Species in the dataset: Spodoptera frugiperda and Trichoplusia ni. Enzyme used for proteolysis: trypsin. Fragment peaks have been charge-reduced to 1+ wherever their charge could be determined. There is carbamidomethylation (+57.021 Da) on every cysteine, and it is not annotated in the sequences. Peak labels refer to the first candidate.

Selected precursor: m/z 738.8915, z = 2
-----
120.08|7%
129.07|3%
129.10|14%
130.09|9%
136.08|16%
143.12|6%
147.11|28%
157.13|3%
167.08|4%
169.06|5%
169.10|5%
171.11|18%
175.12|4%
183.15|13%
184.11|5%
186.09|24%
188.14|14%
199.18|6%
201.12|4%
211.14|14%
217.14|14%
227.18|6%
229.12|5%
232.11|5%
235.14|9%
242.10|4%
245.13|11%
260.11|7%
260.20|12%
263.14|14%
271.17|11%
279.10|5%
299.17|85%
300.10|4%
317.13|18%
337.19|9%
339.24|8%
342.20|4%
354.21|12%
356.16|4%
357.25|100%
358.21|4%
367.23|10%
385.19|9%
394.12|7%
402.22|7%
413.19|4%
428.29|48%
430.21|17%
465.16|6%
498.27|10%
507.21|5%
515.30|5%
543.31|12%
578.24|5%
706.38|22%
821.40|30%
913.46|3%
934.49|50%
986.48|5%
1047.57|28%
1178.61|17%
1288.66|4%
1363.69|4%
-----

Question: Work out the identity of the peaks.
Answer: y_1 at 147.11; y_2 at 260.20; y_3 at 357.25; y_4 at 428.29; y_5 at 543.31; y_6 at 706.38; y_7 at 821.40; y_9 at 1047.57; y_10 at 1178.61; y_12 at 1363.69; b_2 at 171.11; b_3 at 299.17; b_4 at 430.21; y_1-H2O at 129.10; y_1-NH3 at 130.09; y_3-H2O at 339.24; y_11-H2O at 1288.66; b_4-NH3 at 413.19; a_2 at 143.12; a_3 at 271.17; a_4 at 402.22; int(AP) at 169.10; int(PL-CO) at 183.15; int(GQ) at 186.09; int(IL-CO) at 199.18; int(LD-CO) at 201.12; int(PL) at 211.14; int(MI-CO) at 217.14; int(IL) at 227.18; int(LD) at 229.12; int(QM-CO) at 232.11; int(MI) at 245.13; int(QM) at 260.11; int(DY) at 279.10; int(GQM) at 317.13; int(ILD) at 342.20; int(MIL) at 358.21; int(DYD) at 394.12; int(DYDA) at 465.16; int(LDYD) at 507.21; imm(Y) at 136.08

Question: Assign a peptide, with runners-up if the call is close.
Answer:
- LGQMILDYDAPLK | 0.99

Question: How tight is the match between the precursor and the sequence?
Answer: m/z (calc) = 738.8920; error = -0.6 ppm.

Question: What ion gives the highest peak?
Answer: The peak at m/z 357.25 belongs to y_3, i.e. the last 3 residues (PLK), charge 1+.

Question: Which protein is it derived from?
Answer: SFRICE_008954 (SFRICE_008954, A0A2H1VZQ4, Spodoptera frugiperda), residues 179 to 191; the same sequence is also encoded elsewhere (other genes: 2).

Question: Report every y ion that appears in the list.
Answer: y1, y2, y3, y4, y5, y6, y7, y9, y10 and y12.